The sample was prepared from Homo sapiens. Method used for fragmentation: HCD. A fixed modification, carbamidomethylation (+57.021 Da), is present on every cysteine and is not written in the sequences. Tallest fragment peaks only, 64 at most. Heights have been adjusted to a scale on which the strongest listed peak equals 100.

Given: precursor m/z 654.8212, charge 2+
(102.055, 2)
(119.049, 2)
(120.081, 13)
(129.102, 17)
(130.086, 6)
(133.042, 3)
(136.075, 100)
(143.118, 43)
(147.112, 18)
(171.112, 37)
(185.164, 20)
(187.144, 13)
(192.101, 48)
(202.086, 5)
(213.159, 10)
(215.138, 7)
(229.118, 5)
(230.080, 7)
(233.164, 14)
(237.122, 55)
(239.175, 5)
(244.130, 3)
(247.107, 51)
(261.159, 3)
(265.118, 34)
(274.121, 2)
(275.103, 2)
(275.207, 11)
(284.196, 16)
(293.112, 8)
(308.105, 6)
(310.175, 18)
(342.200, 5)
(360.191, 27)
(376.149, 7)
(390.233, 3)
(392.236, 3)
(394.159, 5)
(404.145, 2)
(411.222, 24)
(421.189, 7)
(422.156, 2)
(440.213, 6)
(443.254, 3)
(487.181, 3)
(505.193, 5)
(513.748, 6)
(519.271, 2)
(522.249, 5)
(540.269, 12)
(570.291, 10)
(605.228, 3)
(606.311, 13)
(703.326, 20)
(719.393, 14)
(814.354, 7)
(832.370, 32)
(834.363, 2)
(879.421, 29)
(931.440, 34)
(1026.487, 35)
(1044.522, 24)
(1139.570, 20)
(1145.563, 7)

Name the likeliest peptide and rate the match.
YTLVEYETYK
Probability: 99%
Other contenders: none close

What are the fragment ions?
147.112	y(1)+
310.175	y(2)+
411.222	y(3)+
540.269	y(4)+
703.326	y(5)+
832.370	y(6)+
931.440	y(7)+
1044.522	y(8)+
1145.563	y(9)+
265.118	b(2)+
606.311	b(5)+
129.102	y(1)-H2O+
130.086	y(1)-NH3+
522.249	y(4)-H2O+
814.354	y(6)-H2O+
247.107	b(2)-H2O+
360.191	b(3)-H2O+
237.122	a(2)+
185.164	internal LV-CO
187.144	internal TL-CO
213.159	internal LV
215.138	internal TL
229.118	internal VE
275.103	internal EY-H2O
293.112	internal EY
342.200	internal LVE
376.149	internal YET-H2O
394.159	internal YET
404.145	internal EYE-H2O
422.156	internal EYE
102.055	imm E
136.075	imm Y

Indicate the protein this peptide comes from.
RNA-binding protein 8A (RBM8A, Q9Y5S9), residues 116 to 125.

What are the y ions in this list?
y1, y2, y3, y4, y5, y6, y7, y8 and y9.